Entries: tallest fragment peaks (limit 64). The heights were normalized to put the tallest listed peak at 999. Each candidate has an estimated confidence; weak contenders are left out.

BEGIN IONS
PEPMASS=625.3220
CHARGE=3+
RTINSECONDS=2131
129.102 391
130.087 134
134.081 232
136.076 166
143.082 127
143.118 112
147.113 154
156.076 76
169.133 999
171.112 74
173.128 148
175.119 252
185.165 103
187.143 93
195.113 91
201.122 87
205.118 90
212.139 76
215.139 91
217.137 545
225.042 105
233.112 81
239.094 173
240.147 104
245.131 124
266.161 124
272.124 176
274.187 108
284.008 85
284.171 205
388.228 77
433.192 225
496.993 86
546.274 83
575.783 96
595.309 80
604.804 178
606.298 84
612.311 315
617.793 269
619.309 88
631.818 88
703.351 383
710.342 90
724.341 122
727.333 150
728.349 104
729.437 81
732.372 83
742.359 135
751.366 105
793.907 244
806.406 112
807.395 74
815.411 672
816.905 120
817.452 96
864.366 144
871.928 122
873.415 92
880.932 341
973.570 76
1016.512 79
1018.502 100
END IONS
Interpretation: LMSFRPIK(carb)MDAQEHK
Estimated confidence: 70%
Measured neutral mass: 1872.944 Da
Peaks accounted for: {"129.102": "y1-18", "130.087": "y1-17", "147.113": "y1", "217.137": "a2", "245.131": "b2", "266.161": "y2-18", "284.171": "y2", "612.311": "y5", "619.309": "precursor-18^3", "631.818": "b10^2", "727.333": "y6", "806.406": "y13-18^2", "815.411": "y13^2", "871.928": "y14-18^2", "880.932": "y14^2"}

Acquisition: Sample species: Homo sapiens. Sample details: material: lens fiber cells; extract: urea-insoluble fraction; lens region: cortex. Proteins were proteolysed with trypsin. Spectra were acquired by HCD fragmentation; the instrument was Q Exactive.